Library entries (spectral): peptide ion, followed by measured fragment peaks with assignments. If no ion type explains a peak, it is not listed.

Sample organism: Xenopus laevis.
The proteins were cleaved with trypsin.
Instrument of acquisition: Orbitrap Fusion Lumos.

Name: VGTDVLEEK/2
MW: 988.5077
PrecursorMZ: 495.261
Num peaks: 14
129.1021 100 a2
130.0864 22 y1-NH3
147.1129 57 y1
157.0971 89 b2
258.1457 47 b3
276.1567 45 y2
387.1873 26 y3-H2O
405.2022 16 y3
518.2827 34 y4
617.3480 16 y5
732.3887 17 y6
833.4284 16 y7
872.4379 16 y8-H2O
890.4520 56 y8
ID confidence: very strong

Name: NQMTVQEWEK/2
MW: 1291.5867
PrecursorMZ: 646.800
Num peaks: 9
129.1018 27 y1-H2O
147.1125 18 y1
226.0826 48 b2-NH3
243.1089 100 b2
462.2378 38 y3
719.3372 59 y5
818.3936 31 y6
919.4523 81 y7
1050.4871 82 y8
ID confidence: very strong